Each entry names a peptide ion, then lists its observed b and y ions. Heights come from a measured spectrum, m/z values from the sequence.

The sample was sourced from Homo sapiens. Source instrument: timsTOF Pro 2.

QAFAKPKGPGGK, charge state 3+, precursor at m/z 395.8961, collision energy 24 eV
peak_mz 261.156; h 731; assignment y3
peak_mz 320.692; h 409; assignment y7^2
peak_mz 347.171; h 665; assignment b3
peak_mz 358.208; h 785; assignment y4
peak_mz 415.230; h 906; assignment y5
peak_mz 420.259; h 832; assignment y9^2
peak_mz 493.793; h 1000; assignment y10^2
peak_mz 520.288; h 550; assignment b11^2
peak_mz 529.311; h 953; assignment y11^2
peak_mz 543.325; h 517; assignment y6
peak_mz 640.378; h 685; assignment y7
peak_mz 768.473; h 584; assignment y8
peak_mz 839.510; h 550; assignment y9

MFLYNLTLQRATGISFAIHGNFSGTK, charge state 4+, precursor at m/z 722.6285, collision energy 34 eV
peak_mz 248.160; h 419; assignment y2
peak_mz 279.116; h 795; assignment b2
peak_mz 305.182; h 167; assignment y3
peak_mz 392.200; h 452; assignment b3
peak_mz 424.206; h 1000; assignment y8^2
peak_mz 539.282; h 167; assignment y5
peak_mz 555.264; h 414; assignment b4
peak_mz 589.801; h 510; assignment y11^2
peak_mz 633.317; h 490; assignment y12^2
peak_mz 653.325; h 319; assignment y6
peak_mz 669.307; h 95; assignment b5
peak_mz 689.859; h 562; assignment y13^2
peak_mz 710.347; h 681; assignment y7
peak_mz 718.370; h 791; assignment y14^2
peak_mz 768.894; h 414; assignment y15^2
peak_mz 782.391; h 438; assignment b6
peak_mz 847.406; h 310; assignment y8
peak_mz 882.463; h 300; assignment y17^2
peak_mz 960.490; h 619; assignment y9
peak_mz 964.509; h 200; assignment b17^2
peak_mz 1053.558; h 595; assignment y20^2
peak_mz 1110.100; h 267; assignment y21^2
peak_mz 1124.581; h 681; assignment b9
peak_mz 1167.122; h 348; assignment y22^2
peak_mz 1265.627; h 414; assignment y12

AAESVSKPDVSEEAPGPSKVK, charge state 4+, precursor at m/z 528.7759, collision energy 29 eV
peak_mz 279.684; h 434; assignment y5^2
peak_mz 356.721; h 1000; assignment y7^2
peak_mz 392.240; h 318; assignment y8^2
peak_mz 536.269; h 122; assignment b11^2
peak_mz 558.361; h 470; assignment y5
peak_mz 614.333; h 487; assignment y12^2
peak_mz 615.382; h 321; assignment y6
peak_mz 712.435; h 404; assignment y7
peak_mz 770.404; h 261; assignment b8
peak_mz 827.936; h 301; assignment y16^2
peak_mz 877.470; h 301; assignment y17^2
peak_mz 885.431; h 219; assignment b9
peak_mz 912.515; h 311; assignment y9
peak_mz 920.986; h 132; assignment y18^2
peak_mz 1071.532; h 261; assignment b11
peak_mz 1128.589; h 252; assignment y11
peak_mz 1200.574; h 129; assignment b12

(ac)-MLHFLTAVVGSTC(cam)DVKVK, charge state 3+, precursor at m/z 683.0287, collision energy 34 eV
peak_mz 286.138; h 131; assignment b4^2
peak_mz 287.142; h 240; assignment b2
peak_mz 374.276; h 265; assignment y3
peak_mz 374.705; h 432; assignment y6^2
peak_mz 424.201; h 379; assignment b3
peak_mz 425.229; h 366; assignment y7^2
peak_mz 428.723; h 63; assignment b7^2
peak_mz 468.745; h 601; assignment y8^2
peak_mz 473.345; h 210; assignment y4
peak_mz 478.257; h 348; assignment b8^2
peak_mz 497.255; h 389; assignment y9^2
peak_mz 546.790; h 252; assignment y10^2
peak_mz 556.302; h 278; assignment b10^2
peak_mz 571.270; h 265; assignment b4
peak_mz 588.372; h 222; assignment y5
peak_mz 596.324; h 285; assignment y11^2
peak_mz 682.366; h 220; assignment y13^2
peak_mz 684.354; h 265; assignment b5
peak_mz 738.908; h 250; assignment y14^2
peak_mz 748.402; h 139; assignment y6
peak_mz 785.401; h 472; assignment b6
peak_mz 812.442; h 192; assignment y15^2
peak_mz 849.450; h 354; assignment y7
peak_mz 856.439; h 1000; assignment b7
peak_mz 936.482; h 364; assignment y8
peak_mz 937.514; h 174; assignment y17^2
peak_mz 955.507; h 444; assignment b8
peak_mz 993.503; h 475; assignment y9
peak_mz 1054.575; h 215; assignment b9
peak_mz 1092.572; h 472; assignment y10
peak_mz 1191.640; h 187; assignment y11
peak_mz 1262.677; h 126; assignment y12

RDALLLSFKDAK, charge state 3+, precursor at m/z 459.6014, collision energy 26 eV
peak_mz 218.150; h 150; assignment y2
peak_mz 272.135; h 123; assignment b2
peak_mz 304.674; h 167; assignment y5^2
peak_mz 333.177; h 368; assignment y3
peak_mz 343.172; h 456; assignment b3
peak_mz 348.190; h 156; assignment y6^2
peak_mz 385.232; h 282; assignment b7^2
peak_mz 456.257; h 859; assignment b4
peak_mz 461.272; h 266; assignment y4
peak_mz 461.274; h 240; assignment y8^2
peak_mz 522.814; h 198; assignment b9^2
peak_mz 553.334; h 86; assignment y10^2
peak_mz 569.341; h 1000; assignment b5
peak_mz 580.327; h 211; assignment b10^2
peak_mz 608.340; h 170; assignment y5
peak_mz 615.846; h 146; assignment b11^2
peak_mz 682.425; h 165; assignment b6
peak_mz 695.372; h 513; assignment y6
peak_mz 769.457; h 220; assignment b7
peak_mz 808.456; h 183; assignment y7
peak_mz 916.525; h 90; assignment b8
peak_mz 921.540; h 196; assignment y8
peak_mz 1034.625; h 157; assignment y9
peak_mz 1159.647; h 66; assignment b10

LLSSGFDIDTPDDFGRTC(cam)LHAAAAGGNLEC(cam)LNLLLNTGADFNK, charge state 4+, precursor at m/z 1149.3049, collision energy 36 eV
peak_mz 261.156; h 532; assignment y2
peak_mz 523.251; h 631; assignment y4
peak_mz 594.288; h 539; assignment y5
peak_mz 866.400; h 745; assignment y8
peak_mz 1092.568; h 575; assignment y10
peak_mz 1380.638; h 1000; assignment b27^2

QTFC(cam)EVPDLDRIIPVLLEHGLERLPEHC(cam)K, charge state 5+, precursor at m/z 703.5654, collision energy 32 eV
peak_mz 377.182; h 521; assignment b3
peak_mz 470.245; h 629; assignment y7^2
peak_mz 573.245; h 485; assignment y4
peak_mz 619.819; h 838; assignment y10^2
peak_mz 666.255; h 509; assignment b5
peak_mz 670.298; h 485; assignment y5
peak_mz 681.311; h 605; assignment b11^2
peak_mz 688.349; h 892; assignment y11^2
peak_mz 752.870; h 228; assignment y12^2
peak_mz 809.412; h 503; assignment y13^2
peak_mz 865.954; h 288; assignment y14^2
peak_mz 892.456; h 611; assignment b15^2
peak_mz 915.488; h 599; assignment y15^2
peak_mz 964.015; h 1000; assignment y16^2
peak_mz 1375.690; h 377; assignment y11

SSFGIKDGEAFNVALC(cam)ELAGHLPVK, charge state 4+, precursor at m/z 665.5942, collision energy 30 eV
peak_mz 343.234; h 453; assignment y3
peak_mz 379.161; h 425; assignment b4
peak_mz 492.245; h 453; assignment b5
peak_mz 562.300; h 321; assignment y10^2
peak_mz 618.842; h 623; assignment y11^2
peak_mz 627.293; h 486; assignment b12^2
peak_mz 650.398; h 599; assignment y6
peak_mz 654.361; h 1000; assignment y12^2
peak_mz 703.895; h 642; assignment y13^2
peak_mz 721.436; h 401; assignment y7
peak_mz 921.431; h 321; assignment b9
peak_mz 963.562; h 415; assignment y9
peak_mz 992.468; h 260; assignment b10
peak_mz 1123.593; h 283; assignment y10
peak_mz 1139.537; h 377; assignment b11
peak_mz 1236.677; h 47; assignment y11
peak_mz 1253.580; h 420; assignment b12

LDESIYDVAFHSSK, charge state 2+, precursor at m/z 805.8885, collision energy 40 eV
peak_mz 321.177; h 528; assignment y3
peak_mz 358.161; h 458; assignment b3
peak_mz 445.193; h 639; assignment b4
peak_mz 458.236; h 542; assignment y4
peak_mz 558.277; h 583; assignment b5
peak_mz 605.304; h 472; assignment y5
peak_mz 676.341; h 431; assignment y6
peak_mz 721.340; h 410; assignment b6
peak_mz 775.410; h 326; assignment y7
peak_mz 836.367; h 556; assignment b7
peak_mz 890.437; h 1000; assignment y8
peak_mz 935.436; h 354; assignment b8
peak_mz 1006.473; h 486; assignment b9
peak_mz 1053.500; h 458; assignment y9
peak_mz 1153.541; h 292; assignment b10
peak_mz 1166.584; h 375; assignment y10
peak_mz 1253.616; h 264; assignment y11
peak_mz 1290.600; h 389; assignment b11
peak_mz 1464.664; h 326; assignment b13
peak_mz 1497.686; h 396; assignment y13

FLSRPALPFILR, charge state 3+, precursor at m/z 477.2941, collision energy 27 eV
peak_mz 323.208; h 585; assignment y5^2
peak_mz 379.750; h 689; assignment y6^2
peak_mz 401.287; h 463; assignment y3
peak_mz 504.293; h 337; assignment b4
peak_mz 548.355; h 489; assignment y4
peak_mz 585.361; h 722; assignment y10^2
peak_mz 601.346; h 478; assignment b5
peak_mz 641.903; h 426; assignment y11^2
peak_mz 645.408; h 1000; assignment y5
peak_mz 672.383; h 333; assignment b6
peak_mz 758.492; h 278; assignment y6
peak_mz 785.467; h 541; assignment b7
peak_mz 882.520; h 400; assignment b8
peak_mz 926.582; h 148; assignment y8

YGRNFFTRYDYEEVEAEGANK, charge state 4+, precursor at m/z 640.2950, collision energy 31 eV
peak_mz 261.156; h 470; assignment y2
peak_mz 295.151; h 227; assignment y6^2
peak_mz 332.193; h 235; assignment y3
peak_mz 359.672; h 290; assignment y7^2
peak_mz 389.214; h 313; assignment y4
peak_mz 409.206; h 194; assignment y8^2
peak_mz 491.236; h 45; assignment b4
peak_mz 518.257; h 239; assignment y5
peak_mz 521.765; h 164; assignment b8^2
peak_mz 589.294; h 485; assignment y6
peak_mz 603.296; h 112; assignment b9^2
peak_mz 660.810; h 462; assignment b10^2
peak_mz 718.337; h 677; assignment y7
peak_mz 742.341; h 184; assignment b11^2
peak_mz 758.826; h 172; assignment y13^2
peak_mz 785.373; h 115; assignment b6
peak_mz 806.863; h 820; assignment b12^2
peak_mz 817.405; h 452; assignment y8
peak_mz 871.384; h 1000; assignment b13^2
peak_mz 886.421; h 115; assignment b7
peak_mz 920.918; h 386; assignment b14^2
peak_mz 946.448; h 86; assignment y9
peak_mz 985.439; h 597; assignment b15^2
peak_mz 1020.958; h 282; assignment b16^2
peak_mz 1075.490; h 57; assignment y10